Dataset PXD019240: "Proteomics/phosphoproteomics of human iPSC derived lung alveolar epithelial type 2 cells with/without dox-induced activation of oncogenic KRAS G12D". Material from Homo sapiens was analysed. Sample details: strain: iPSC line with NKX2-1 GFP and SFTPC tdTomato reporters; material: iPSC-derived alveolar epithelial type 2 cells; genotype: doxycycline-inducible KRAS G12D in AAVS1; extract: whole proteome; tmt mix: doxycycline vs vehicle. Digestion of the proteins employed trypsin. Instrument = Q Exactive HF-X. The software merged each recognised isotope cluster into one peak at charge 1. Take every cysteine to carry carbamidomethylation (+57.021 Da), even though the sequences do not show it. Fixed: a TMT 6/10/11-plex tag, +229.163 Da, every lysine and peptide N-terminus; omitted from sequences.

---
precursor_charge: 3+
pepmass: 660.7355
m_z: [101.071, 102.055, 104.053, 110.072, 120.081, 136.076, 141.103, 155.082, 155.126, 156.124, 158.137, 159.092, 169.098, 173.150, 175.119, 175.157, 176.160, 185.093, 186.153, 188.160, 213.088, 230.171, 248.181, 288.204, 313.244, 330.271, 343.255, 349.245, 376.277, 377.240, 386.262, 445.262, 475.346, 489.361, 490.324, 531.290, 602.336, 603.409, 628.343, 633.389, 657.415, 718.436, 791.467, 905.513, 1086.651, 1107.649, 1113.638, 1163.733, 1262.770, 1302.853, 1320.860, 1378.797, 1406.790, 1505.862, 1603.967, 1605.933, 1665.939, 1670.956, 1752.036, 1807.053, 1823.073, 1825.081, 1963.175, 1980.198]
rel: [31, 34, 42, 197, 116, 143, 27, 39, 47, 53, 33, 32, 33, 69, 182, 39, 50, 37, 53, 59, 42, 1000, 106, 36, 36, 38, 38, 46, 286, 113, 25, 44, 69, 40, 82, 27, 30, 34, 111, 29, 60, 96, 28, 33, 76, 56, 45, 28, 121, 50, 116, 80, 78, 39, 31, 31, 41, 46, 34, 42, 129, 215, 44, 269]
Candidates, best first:
1. FLIDKNGCVVK, high, 99%
Formula: C82[13C]12H157N18[15N]3O22S
Calculated monoisotopic mass: 1979.1846 Da
Error: +0.0 ppm
Matched intensity: 47%
Bond coverage: 9 of 10
Organism: Homo sapiens
Explained peaks: 120.08 = immonium F, 230.17 = whole tag, 349.25 = a1, 376.28 = y1, 377.24 = b1, 475.35 = y2, 490.32 = b2, 603.41 = b3, 718.44 = b4, 791.47 = y5, 905.51 = y6, 1262.77 = y7, 1378.80 = a8, 1406.79 = b8, 1505.86 = b9, 1603.97 = y10, 1980.20 = p